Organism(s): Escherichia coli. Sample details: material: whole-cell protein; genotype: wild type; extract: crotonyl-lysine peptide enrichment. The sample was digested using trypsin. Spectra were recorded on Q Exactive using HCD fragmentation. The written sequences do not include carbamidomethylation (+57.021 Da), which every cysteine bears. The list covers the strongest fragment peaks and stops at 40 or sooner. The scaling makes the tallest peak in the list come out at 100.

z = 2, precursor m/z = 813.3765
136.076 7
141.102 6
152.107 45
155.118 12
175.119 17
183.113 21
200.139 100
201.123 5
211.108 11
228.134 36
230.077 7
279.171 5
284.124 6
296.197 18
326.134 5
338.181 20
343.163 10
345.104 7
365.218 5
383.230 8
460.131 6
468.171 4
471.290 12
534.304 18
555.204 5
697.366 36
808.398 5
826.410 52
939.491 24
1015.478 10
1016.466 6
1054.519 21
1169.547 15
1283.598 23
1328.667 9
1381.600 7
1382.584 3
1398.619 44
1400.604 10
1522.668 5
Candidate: NLDNDDIEYK[+68.0262]YR (confidence 0.99)
Theoretical neutral mass: 1624.7369 Da | Matched intensity: 71% | Cleavages seen: 10 of 11 | Taxon: Escherichia coli
Annotation: 200.139 = a2, 826.410 = y5, 1398.619 = y10, 228.134 = b2, 697.366 = y4, 939.491 = y6, 1283.598 = y9, 1054.519 = y7, 338.181 = y2, 534.304 = y3, 175.119 = y1, 1169.547 = y8, 211.108 = b2-NH3, 343.163 = b3, 136.076 = imm. Y, 230.077 = int DN, 345.104 = int DND, 1381.600 = y10-NH3, 460.131 = int DNDD, 326.134 = b3-NH3, 808.398 = y5-H2O, 555.204 = b5-NH3